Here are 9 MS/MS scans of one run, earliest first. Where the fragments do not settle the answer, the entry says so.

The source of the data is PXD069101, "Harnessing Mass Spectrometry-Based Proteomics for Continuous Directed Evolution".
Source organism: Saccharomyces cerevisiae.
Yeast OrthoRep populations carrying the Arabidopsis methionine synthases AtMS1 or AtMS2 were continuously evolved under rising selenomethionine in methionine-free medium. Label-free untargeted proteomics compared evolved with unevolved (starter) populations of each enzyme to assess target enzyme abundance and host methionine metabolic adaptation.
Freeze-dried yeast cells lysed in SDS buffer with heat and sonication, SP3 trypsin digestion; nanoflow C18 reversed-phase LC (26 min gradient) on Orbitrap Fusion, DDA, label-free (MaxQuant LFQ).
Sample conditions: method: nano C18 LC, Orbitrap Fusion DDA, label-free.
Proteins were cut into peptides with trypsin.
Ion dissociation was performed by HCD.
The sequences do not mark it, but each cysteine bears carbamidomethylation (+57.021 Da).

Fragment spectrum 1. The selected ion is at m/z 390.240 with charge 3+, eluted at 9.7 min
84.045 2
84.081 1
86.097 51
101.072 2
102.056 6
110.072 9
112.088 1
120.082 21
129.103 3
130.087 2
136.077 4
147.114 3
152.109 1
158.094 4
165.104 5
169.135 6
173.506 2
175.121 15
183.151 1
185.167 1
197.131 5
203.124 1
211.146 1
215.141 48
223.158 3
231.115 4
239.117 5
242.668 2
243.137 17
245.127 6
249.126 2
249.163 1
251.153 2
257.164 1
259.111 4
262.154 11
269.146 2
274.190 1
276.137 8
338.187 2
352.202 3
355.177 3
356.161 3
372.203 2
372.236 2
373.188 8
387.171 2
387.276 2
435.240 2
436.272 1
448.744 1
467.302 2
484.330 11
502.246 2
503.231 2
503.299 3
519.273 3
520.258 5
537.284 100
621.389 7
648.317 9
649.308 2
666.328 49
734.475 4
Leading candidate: PVTHIHPLVR
Probability: 99%
Chemical formula: C54H89N17O12; Calculated monoisotopic mass: 1167.6877 Da; Matched intensity: 26%; Cleavages seen: 8 of 9; Species: Saccharomyces cerevisiae; Measured neutral mass: 1167.698 Da
Explained peaks: 86.10 [immonium L/I]; 175.12 [y1]; 484.33 [y4]; 110.07 [immonium H]; 621.39 [y5]; 169.14 [a2]; 197.13 [b2]; 734.48 [y6]; 158.09 [y1-NH3]; 352.20 [internal THI]; 338.19 [internal VTH]; 435.24 [b4]; 387.28 [y3]; 242.67 [y4++]; 467.30 [y4-NH3]; 112.09 [immonium R-NH3]; 274.19 [y2]; 436.27 [y7++]; 257.16 [y2-NH3]

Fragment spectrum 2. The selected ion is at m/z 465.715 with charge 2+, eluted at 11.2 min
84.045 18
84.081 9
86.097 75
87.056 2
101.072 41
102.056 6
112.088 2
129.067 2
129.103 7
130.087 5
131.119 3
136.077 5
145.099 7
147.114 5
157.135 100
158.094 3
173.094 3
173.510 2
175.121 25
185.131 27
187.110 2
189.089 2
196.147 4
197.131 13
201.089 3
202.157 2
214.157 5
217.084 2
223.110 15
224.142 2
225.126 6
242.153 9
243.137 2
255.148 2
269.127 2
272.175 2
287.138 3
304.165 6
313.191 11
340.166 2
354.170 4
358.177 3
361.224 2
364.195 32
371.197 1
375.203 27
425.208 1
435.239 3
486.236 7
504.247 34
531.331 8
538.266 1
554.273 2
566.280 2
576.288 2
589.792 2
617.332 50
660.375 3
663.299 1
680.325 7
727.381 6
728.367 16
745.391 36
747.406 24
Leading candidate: SYNMYPR
Probability: 85%
Chemical formula: C41H59N11O12S; Calculated monoisotopic mass: 929.4065 Da; Matched intensity: 10%; Cleavages seen: 5 of 6; Measured neutral mass: 929.415 Da
Explained peaks: 175.12 [y1]; 223.11 [a2]; 680.33 [y5]; 136.08 [immonium Y]; 158.09 [y1-NH3]; 435.24 [y3]; 87.06 [immonium N]; 566.28 [y4]; 272.18 [y2]; 255.15 [y2-NH3]; 112.09 [immonium R-NH3]; 663.30 [y5-NH3]

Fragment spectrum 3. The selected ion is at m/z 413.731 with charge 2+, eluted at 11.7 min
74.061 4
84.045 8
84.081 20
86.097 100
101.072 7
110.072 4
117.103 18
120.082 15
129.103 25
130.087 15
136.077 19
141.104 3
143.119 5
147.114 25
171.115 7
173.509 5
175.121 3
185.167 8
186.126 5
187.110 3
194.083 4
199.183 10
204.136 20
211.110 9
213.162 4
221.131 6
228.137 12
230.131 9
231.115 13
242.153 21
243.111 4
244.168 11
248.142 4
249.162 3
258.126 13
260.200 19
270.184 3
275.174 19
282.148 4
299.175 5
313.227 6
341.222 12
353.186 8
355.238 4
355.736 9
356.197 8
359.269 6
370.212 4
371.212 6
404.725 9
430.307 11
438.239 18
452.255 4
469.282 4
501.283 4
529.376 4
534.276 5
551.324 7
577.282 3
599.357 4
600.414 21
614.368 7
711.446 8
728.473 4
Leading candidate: QFIYAGK
Probability: 99%
Chemical formula: C40H59N9O10; Calculated monoisotopic mass: 825.4385 Da; Matched intensity: 53%; Cleavages seen: 5 of 6; Species: Saccharomyces cerevisiae; Measured neutral mass: 825.447 Da
Explained peaks: 86.10 [immonium L/I]; 129.10 [y1-H2O]; 147.11 [y1]; 84.08 [immonium K-NH3]; 204.14 [y2]; 136.08 [immonium Y]; 275.17 [y3]; 438.24 [y4]; 120.08 [immonium F]; 130.09 [y1-NH3]; 258.13 [b2-H2O]; 404.73 [p-H2O++]; 211.11 [y4-NH3++]; 84.05 [immonium Q-NH3]; 101.07 [a1]; 551.32 [y5]; 371.21 [b3-H2O]; 186.13 [y2-H2O]; 534.28 [b4-H2O]; 248.14 [a2]; 187.11 [y2-NH3]

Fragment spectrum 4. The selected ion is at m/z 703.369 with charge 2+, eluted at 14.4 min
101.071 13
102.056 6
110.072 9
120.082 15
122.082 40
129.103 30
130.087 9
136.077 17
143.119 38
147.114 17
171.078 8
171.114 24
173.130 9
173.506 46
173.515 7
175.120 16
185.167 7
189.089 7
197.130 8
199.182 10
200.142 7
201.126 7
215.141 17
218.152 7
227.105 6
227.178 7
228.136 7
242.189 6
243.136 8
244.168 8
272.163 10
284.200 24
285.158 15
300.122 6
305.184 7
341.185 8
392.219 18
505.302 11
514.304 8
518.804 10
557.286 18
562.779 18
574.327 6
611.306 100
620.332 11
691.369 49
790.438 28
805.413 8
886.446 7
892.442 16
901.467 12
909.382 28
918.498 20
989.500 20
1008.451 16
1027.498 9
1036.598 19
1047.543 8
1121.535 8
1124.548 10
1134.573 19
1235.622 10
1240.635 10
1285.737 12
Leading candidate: GITSEQVADISSAK
Probability: 99%
Chemical formula: C58H100N16O24; Calculated monoisotopic mass: 1404.7096 Da; Matched intensity: 38%; Cleavages seen: 12 of 13; Species: Saccharomyces cerevisiae; Measured neutral mass: 1404.723 Da
Explained peaks: 691.37 [y7]; 143.12 [a2]; 129.10 [y1-H2O]; 790.44 [y8]; 171.11 [b2]; 918.50 [y9]; 1134.57 [y11]; 392.22 [y4]; 147.11 [y1]; 101.07 [immonium Q]; 901.47 [y9-NH3]; 505.30 [y5]; 620.33 [y6]; 272.16 [b3]; 1235.62 [y12]; 130.09 [y1-NH3]; 1047.54 [y10]; 341.19 [b4-H2O]; 244.17 [a3]; 305.18 [y3]; 201.13 [y2-NH3]; 218.15 [y2]; 200.14 [y2-H2O]; 102.06 [immonium E]

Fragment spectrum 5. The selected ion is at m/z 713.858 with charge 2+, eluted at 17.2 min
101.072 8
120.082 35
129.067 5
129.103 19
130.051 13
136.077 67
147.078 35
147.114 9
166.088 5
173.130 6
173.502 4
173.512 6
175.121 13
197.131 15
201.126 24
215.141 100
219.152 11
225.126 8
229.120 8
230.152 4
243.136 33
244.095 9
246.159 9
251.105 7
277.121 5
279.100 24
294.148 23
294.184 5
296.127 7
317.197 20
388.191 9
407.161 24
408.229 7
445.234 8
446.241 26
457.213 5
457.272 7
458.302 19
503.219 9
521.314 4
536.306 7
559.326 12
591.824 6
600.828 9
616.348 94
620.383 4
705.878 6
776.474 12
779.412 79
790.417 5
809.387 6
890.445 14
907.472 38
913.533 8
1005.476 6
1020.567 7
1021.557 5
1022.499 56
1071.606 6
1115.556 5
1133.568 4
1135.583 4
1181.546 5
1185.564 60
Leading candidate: TKFDNLANAGTFQ
Probability: 75%
Measured neutral mass: 1425.701 Da
Explained peaks: 120.08 [immonium F]; 147.08 [y1]; 294.15 [y2]; 130.05 [y1-NH3]; 101.07 [immonium Q]; 1115.56 [b11-H2O]; 129.07 [y1-H2O]; 277.12 [y2-NH3]; 790.42 [b7]; 230.15 [b2]; 1133.57 [b11]

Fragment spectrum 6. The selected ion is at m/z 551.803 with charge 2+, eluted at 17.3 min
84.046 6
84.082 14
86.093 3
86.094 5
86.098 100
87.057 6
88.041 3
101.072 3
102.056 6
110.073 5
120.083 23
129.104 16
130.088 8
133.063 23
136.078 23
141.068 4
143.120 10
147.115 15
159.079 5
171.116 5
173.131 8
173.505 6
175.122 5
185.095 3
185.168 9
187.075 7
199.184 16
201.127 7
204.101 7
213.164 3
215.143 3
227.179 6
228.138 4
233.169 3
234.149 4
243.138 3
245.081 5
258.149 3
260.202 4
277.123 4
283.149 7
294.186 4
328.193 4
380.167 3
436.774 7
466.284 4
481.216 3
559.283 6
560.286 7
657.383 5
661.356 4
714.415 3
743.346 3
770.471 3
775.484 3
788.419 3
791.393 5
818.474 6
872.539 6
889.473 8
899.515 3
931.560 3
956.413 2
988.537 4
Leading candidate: KWQTLIEAN
Probability: 80%
Measured neutral mass: 1101.591 Da
Explained peaks: 86.10 [immonium L/I]; 133.06 [y1]; 84.08 [immonium K-NH3]; 204.10 [y2]; 187.08 [y2-NH3]; 87.06 [immonium N]; 84.05 [immonium E-H2O]; 102.06 [immonium E]; 657.38 [b5]; 899.52 [b7]; 770.47 [b6]; 101.07 [immonium Q]

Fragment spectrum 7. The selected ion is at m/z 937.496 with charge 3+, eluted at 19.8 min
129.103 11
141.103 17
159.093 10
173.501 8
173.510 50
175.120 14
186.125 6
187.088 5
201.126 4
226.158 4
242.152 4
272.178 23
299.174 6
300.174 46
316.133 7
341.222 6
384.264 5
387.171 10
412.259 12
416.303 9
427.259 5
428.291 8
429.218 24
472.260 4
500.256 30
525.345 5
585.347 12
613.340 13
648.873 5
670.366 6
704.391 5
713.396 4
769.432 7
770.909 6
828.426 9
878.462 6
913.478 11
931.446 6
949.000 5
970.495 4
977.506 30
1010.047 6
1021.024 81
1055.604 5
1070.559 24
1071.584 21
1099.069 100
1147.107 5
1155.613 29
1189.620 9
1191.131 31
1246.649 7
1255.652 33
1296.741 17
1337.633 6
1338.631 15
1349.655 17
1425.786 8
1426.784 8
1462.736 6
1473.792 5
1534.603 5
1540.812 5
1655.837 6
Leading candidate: LWEALGVSGAAVDDEPKPVTNEDIKR as its M+1 isotope
Probability: 99%
Chemical formula: C123H197N33O42; Calculated monoisotopic mass: 2808.4294 Da; Matched intensity: 74%; Cleavages seen: 15 of 25; Species: Saccharomyces cerevisiae; Measured neutral mass: 2809.466 Da (M+1 peak)
Explained peaks: 1099.07 [y21++]; 1021.02 [y19++]; 300.17 [b2]; 1255.65 [y24++]; 1191.13 [y23++]; 977.51 [y18++]; 500.26 [b4]; 1155.61 [y22++]; 1070.56 [y20++]; 429.22 [b3]; 272.18 [a2]; 1071.58 [y9]; 1296.74 [y11]; 175.12 [y1]; 613.34 [b5]; 585.35 [a5]; 387.17 [internal WEA]; 159.09 [immonium W]; 416.30 [y3]; 828.43 [y14++]; 1426.78 [y12 iso1]; 1425.79 [y12]; 1246.65 [y24-H2O++]; 316.13 [internal WE]; 769.43 [b7]; 670.37 [b6]; 299.17 [internal GAAV]; 341.22 [internal ALGV]; 1655.84 [y14]; 770.91 [y13++]; 648.87 [y11++]; 1540.81 [y13]; 704.39 [y12-H2O++]; 949.00 [y17++]; 1147.11 [y22-NH3++]; 226.16 [internal PK]; 242.15 [internal ALG]; 472.26 [a4]; 201.13 [internal VT]; 713.40 [y12++]

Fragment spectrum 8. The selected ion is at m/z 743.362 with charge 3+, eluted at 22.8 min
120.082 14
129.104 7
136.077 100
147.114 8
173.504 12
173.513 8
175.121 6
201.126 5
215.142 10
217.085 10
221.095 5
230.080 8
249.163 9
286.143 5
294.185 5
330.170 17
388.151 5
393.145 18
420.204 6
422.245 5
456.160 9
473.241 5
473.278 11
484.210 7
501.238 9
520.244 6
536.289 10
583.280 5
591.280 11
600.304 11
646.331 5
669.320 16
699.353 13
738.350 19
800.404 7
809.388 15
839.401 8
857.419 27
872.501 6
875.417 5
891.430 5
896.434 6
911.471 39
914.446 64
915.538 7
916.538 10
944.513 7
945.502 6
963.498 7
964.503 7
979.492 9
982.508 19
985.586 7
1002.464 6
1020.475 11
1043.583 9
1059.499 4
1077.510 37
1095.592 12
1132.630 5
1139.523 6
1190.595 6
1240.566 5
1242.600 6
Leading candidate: LSSSSCVGLPTCGLAFAESER
Probability: 90%
Chemical formula: C92H150N26O34S2; Calculated monoisotopic mass: 2227.0249 Da; Matched intensity: 16%; Cleavages seen: 10 of 20; Species: Saccharomyces cerevisiae; Measured neutral mass: 2227.064 Da
Explained peaks: 738.35 [y6]; 669.32 [y12++]; 809.39 [y7]; 120.08 [immonium F]; 591.28 [y5]; 979.49 [y9]; 175.12 [y1]; 1139.52 [y10]; 520.24 [y4]; 891.43 [b9]; 1240.57 [y11]; 201.13 [b2]; 875.42 [y16-NH3++]

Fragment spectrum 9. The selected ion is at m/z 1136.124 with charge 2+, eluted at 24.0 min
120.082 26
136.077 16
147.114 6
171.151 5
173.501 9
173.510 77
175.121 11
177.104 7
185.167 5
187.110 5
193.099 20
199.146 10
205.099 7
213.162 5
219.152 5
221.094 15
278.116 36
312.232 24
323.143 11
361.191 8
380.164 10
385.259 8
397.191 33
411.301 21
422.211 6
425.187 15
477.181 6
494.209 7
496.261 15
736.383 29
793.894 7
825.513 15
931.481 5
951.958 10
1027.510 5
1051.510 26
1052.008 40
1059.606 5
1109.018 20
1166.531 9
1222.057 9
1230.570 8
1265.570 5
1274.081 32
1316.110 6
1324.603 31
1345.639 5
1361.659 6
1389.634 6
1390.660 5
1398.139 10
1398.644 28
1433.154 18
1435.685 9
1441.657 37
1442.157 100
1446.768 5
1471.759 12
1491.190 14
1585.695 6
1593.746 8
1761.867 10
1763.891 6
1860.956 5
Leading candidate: VVIVVGNGSSGQDIAN[Deamidated]QLTTVAK
Probability: 65%
Also possible: VVIVVGNGSSGQDIANQ[Deamidated]LTTVAK - 5%
The site of the modification is ambiguous.
Measured neutral mass: 2270.233 Da
Explained peaks for the leading candidate: 312.23 [b3]; 411.30 [b4]; 199.15 [b2]; 1761.87 [y18]; 147.11 [y1]; 1059.61 [y10]; 171.15 [a2]; 1446.77 [y14]; 1860.96 [y19]